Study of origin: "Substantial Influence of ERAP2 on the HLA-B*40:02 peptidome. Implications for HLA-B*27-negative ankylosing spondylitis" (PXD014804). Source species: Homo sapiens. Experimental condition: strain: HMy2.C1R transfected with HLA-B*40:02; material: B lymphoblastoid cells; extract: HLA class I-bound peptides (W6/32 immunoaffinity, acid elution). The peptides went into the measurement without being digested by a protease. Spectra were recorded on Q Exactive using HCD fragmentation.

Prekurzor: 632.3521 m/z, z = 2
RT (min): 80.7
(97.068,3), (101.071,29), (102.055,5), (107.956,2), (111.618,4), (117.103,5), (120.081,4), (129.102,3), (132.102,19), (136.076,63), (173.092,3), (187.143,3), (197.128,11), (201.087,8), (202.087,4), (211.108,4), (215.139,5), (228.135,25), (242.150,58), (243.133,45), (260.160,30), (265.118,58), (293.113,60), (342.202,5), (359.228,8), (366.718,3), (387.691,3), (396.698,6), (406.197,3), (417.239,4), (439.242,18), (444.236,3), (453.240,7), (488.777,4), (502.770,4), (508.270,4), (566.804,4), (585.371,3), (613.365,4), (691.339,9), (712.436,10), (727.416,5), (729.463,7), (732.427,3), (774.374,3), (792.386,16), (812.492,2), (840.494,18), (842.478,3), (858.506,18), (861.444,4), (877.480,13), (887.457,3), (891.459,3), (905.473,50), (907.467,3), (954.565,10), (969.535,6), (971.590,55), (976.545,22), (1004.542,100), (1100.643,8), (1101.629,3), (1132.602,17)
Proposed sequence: YEIERTIVQL
Confidence: near certain
Modified residues: none
Chemical formula: C57H94N14O18
Share of listed intensity explained: 87%
Backbone bonds with an ion: 8 of 9
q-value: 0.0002
Source protein: Pre-mRNA-splicing factor SPF27 (BCAS2, O75934)
Protein positions: 193-202
Protein's organism: Homo sapiens
Precursor neutral mass: 1262.690 Da
Explained peaks: immonium Q = 101.07 | immonium E = 102.06 | y1 = 132.10 | immonium Y = 136.08 | internal-TI-CO = 187.14 | internal-TI-H2O = 197.13 | internal-TI = 215.14 | internal-VQ = 228.14 | y2-H2O = 242.15 | y2-NH3 = 243.13 | y2 = 260.16 | a2 = 265.12 | b2 = 293.11 | y3-NH3 = 342.20 | y3 = 359.23 | b6-H2O++ = 387.69 | b6++ = 396.70 | b3 = 406.20 | b7-H2O++ = 444.24 | b7++ = 453.24 | b8++ = 502.77 | b9++ = 566.80 | b5 = 691.34 | y6-NH3 = 712.44 | y6 = 729.46 | b6-H2O = 774.37 | b6 = 792.39 | y7-H2O = 840.49 | y7 = 858.51 | a7 = 877.48 | b7-H2O = 887.46 | b7 = 905.47 | y8-NH3 = 954.57 | y8 = 971.59 | a8 = 976.55 | b8 = 1004.54 | b9 = 1132.60